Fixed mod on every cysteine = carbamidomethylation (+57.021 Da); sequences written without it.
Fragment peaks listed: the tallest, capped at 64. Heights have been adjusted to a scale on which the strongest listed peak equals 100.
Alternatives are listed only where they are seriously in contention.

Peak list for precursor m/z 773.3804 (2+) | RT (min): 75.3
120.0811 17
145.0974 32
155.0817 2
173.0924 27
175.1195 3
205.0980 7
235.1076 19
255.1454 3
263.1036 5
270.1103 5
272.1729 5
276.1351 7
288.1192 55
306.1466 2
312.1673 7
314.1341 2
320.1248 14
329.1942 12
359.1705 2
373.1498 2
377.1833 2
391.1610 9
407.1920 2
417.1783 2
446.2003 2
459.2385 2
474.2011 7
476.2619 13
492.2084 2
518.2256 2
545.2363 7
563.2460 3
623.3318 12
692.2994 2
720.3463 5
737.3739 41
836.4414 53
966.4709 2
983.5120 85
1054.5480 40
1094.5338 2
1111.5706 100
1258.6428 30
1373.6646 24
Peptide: TADFGAFVNFFGPR (prob. 0.99)
Modified residues: none; Formula: C74H100N18O19; Calculated monoisotopic mass: 1544.7412 Da; Error: +3.3 ppm; Intensity explained: 97%; Bonds covered: 12 of 13; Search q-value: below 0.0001; Residues the ladder does not order: T1-A2
Fragment assignments:
120.0811 → Imm-F
145.0974 → a2
155.0817 → b2-H2O
173.0924 → b2
175.1195 → y1
205.0980 → internal FG
235.1076 → internal DF-CO
255.1454 → y2-NH3
263.1036 → internal DF
270.1103 → b3-H2O
272.1729 → y2
276.1351 → internal FGA
288.1192 → b3
312.1673 → y3-NH3
320.1248 → internal DFG
329.1942 → y3
391.1610 → internal ADFG
417.1783 → b4-H2O
459.2385 → y4-NH3
474.2011 → b5-H2O
476.2619 → y4
492.2084 → b5
545.2363 → b6-H2O
563.2460 → b6
623.3318 → y5
692.2994 → b7-H2O
720.3463 → y6-NH3
737.3739 → y6
836.4414 → y7
983.5120 → y8
1054.5480 → y9
1094.5338 → y10-NH3
1111.5706 → y10
1258.6428 → y11
1373.6646 → y12

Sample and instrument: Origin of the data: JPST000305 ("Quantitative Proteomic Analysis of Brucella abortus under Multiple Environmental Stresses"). Sample origin: Brucella abortus. Recorded for this sample: strain: 104-M; material: cells. The digesting enzyme was trypsin. For these measurements the instrument was Q Exactive.